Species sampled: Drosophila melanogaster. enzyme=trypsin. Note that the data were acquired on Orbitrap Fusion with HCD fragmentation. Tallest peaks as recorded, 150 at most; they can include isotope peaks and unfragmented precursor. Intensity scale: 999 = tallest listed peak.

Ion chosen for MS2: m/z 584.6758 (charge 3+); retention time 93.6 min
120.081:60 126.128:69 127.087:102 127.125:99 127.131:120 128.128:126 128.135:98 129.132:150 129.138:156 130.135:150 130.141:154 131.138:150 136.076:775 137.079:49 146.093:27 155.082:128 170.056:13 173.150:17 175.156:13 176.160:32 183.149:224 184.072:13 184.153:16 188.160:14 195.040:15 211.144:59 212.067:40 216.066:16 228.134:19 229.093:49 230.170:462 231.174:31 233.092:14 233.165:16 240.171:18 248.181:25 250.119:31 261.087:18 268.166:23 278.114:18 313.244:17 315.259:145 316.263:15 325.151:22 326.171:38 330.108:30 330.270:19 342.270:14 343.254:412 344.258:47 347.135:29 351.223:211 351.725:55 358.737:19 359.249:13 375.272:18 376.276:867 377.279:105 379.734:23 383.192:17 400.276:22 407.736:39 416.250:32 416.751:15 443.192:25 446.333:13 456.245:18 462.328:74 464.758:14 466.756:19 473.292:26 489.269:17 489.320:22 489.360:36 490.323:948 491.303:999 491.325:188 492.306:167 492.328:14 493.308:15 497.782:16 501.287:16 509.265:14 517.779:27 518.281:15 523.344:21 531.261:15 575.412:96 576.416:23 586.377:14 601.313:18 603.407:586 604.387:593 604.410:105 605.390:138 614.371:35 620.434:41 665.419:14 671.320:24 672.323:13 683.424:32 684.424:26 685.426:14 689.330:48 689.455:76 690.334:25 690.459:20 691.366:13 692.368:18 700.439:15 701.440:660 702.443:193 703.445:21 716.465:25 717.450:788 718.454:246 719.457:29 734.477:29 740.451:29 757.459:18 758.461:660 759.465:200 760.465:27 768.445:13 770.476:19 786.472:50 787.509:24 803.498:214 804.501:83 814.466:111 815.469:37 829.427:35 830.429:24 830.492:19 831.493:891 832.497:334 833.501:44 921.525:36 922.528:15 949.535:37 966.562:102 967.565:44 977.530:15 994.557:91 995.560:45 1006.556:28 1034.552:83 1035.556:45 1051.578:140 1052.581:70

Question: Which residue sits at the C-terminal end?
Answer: K, that is, lysine.

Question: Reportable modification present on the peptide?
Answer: Yes. Mods: a TMT 6/10/11-plex tag on the N-terminus and a TMT 6/10/11-plex tag on K11.

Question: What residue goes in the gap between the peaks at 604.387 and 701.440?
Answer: With a residue mass of 97.053, proline (P) matches the gap of 97.053.

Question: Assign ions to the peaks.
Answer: y_1 +K(+229.16) 376.28, y_2 +D 491.30, y_3 +L 604.39, y_4 +P 701.44, y_4^2 351.22, y_5 +G 758.46, y_5^2 379.73, y_6 +Y 921.53, b_1 +(+229.16)-I 343.25, b_2 +F 490.32, b_3 +I 603.41, b_4 +N 717.45, b_5 +N 831.49, b_6 +Y 994.56, b_7 +G 1051.58, y_1-NH3 359.25, y_2-H2O 473.29, y_3-H2O 586.38, y_4-H2O 683.42, y_5-H2O 740.45, b_5-NH3 814.47, b_6-NH3 977.53, b_7-NH3 1034.55, a_1 315.26, a_2 462.33, a_3 575.41, a_4 689.46, a_5 803.50, a_6 966.56, internal GP-CO 127.09, internal GP 155.08, internal PL-CO 183.15, internal PL 211.14, internal IN 228.13, internal NN 229.09, internal NY-CO 250.12, internal GPL 268.17, internal NY 278.11, internal PLD 326.17, internal GPLD 383.19, imm F 120.08, imm Y 136.08, tag ion 230.17, reporter 126.13, reporter 127.13, reporter 127.13, reporter 128.13, reporter 128.14, reporter 129.13, reporter 129.14, reporter 130.14, reporter 130.14, reporter 131.14, imm Y 13C 137.08, internal PL-CO 13C 184.15, tag ion 13C 231.17, a_1 13C 316.26, b_1 13C 344.26, y_4^2 13C 351.73, y_1 13C 377.28, b_2 13C 491.33, y_2 13C 492.31, b_2 13C2 492.33, y_2 13C2 493.31, a_3 13C 576.42, b_3 13C 604.41, y_3 13C 605.39, y_4-H2O 13C 684.42, y_4-H2O 13C2 685.43, a_4 13C 690.46, y_4 13C 702.44, y_4 13C2 703.45, b_4 13C 718.45, b_4 13C2 719.46, y_5 13C 759.47, y_5 13C2 760.47, a_5 13C 804.50, b_5-NH3 13C 815.47, b_5 13C 832.50, b_5 13C2 833.50, y_6 13C 922.53, a_6 13C 967.57, b_6 13C 995.56, b_7-NH3 13C 1035.56, b_7 13C 1052.58

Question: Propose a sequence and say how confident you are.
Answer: (+229.16)-IFINNYGPLDK(+229.16), probability 99%

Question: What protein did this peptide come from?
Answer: Probable Ufm1-specific protease 2 (Ufsp2, Q9VUR0), residues 179 to 189.

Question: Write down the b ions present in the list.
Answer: b1, b2, b3, b4, b5, b6 and b7.

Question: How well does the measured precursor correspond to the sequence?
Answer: Theory gives m/z 584.6747; the error is then +1.8 ppm.